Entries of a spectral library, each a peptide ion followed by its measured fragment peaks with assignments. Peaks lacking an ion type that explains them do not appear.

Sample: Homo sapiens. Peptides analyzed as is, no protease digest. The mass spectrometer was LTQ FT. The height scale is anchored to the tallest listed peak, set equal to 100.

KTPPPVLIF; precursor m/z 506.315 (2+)
120.080 100 Imm-F
279.170 65 y2
367.232 9 b7++
504.319 17 internal PPPVL
620.375 45 b6
715.450 12 b7-H2O
716.439 9 b7-NH3
733.459 82 b7
782.481 7 y7
846.540 10 b8
P(correct): 0.95

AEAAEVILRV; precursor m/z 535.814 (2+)
173.092 28 a2
199.180 5 internal IL-CO
201.087 42 b2
201.123 5 internal EV-CO
227.175 5 internal IL
229.119 4 internal EV
272.123 25 b3
274.187 9 y2
343.161 11 b4
387.271 11 y3
472.202 7 b5
500.355 32 y4
571.269 6 b6
599.424 45 y5
728.465 49 y6
799.502 51 y7
870.539 100 y8
P(correct): 0.99